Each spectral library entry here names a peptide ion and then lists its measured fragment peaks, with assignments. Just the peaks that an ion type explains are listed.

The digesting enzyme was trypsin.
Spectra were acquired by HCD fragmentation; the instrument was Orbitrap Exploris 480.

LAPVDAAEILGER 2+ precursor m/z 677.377
102.056 26 imm. E
141.103 21 int AP-CO
143.119 27 int LG-CO
157.134 143 a2
169.099 19 int AP
169.134 497 int PV-CO
171.114 21 int LG
173.093 30 int AE-CO
175.120 85 y1
185.129 84 b2
197.130 265 int PV
199.181 25 int IL-CO
201.088 70 int AE
227.175 18 int IL
282.184 42 b3
312.157 238 int PVD
361.183 117 y3
383.194 129 int APVD
474.270 112 y4
576.308 43 y11-H2O^2
583.278 63 int PVDAAE
585.315 770 y11^2
587.353 145 y5
620.835 55 y12^2
716.398 230 y6
787.430 379 y7
858.474 273 y8
973.500 999 y9
1072.568 247 y10
1169.619 254 y11
How sure: very high

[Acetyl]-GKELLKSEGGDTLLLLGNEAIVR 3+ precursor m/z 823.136
175.121 103 y1
215.141 67 int TL
243.134 54 int EL
274.188 65 y2
458.310 113 y4
470.260 122 b4
578.807 48 b11^2
583.351 194 b5
620.316 88 b12-H2O^2
629.325 128 b12^2
676.864 120 b13-H2O^2
685.867 154 b13^2
701.394 195 y6
733.393 60 b14-H2O^2
742.406 205 b14^2
758.421 999 y7
871.503 619 y8
910.505 54 b8-NH3
984.588 422 y9
1097.674 195 y10
How sure: high